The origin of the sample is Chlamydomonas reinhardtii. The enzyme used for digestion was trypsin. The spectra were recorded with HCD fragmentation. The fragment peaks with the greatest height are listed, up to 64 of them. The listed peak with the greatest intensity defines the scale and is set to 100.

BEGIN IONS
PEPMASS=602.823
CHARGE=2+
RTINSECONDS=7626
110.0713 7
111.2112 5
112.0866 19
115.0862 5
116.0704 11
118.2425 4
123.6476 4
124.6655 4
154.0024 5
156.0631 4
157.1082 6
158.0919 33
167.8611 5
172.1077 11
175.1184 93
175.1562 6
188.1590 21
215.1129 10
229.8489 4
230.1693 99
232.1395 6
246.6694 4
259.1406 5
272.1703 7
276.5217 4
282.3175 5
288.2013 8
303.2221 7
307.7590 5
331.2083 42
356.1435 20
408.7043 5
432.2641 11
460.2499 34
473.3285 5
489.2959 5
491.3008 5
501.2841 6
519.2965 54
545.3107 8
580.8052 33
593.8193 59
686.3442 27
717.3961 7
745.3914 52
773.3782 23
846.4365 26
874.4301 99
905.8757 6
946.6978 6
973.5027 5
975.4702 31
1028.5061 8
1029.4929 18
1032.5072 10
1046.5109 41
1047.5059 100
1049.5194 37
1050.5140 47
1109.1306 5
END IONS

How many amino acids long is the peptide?
9 amino acid residues.

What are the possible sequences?
[+229.1629]-TTSPEEVGR, confident, 99%

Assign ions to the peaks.
imm(R-NH3): 112.0866
y1-H2O: 157.1082
y1-NH3: 158.0919
y1: 175.1184
y2-NH3: 215.1129
intact tag: 230.1693
y2: 232.1395
a1: 303.2221
y3: 331.2083
PEE internal: 356.1435
b2: 432.2641
y4: 460.2499
a3: 491.3008
b3-H2O: 501.2841
b3: 519.2965
precursor-H2O^2+: 593.8193
y6: 686.3442
a5: 717.3961
b5: 745.3914
y7: 773.3782
a6: 846.4365
b6: 874.4301
b7: 973.5027

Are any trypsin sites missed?
None were missed.

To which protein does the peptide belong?
Aminoglycoside phosphotransferase domain-containing protein (CHLRE_07g334350v5, A0A2K3DK39), residues 156 to 164.

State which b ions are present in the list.
b2, b3, b5, b6 and b7.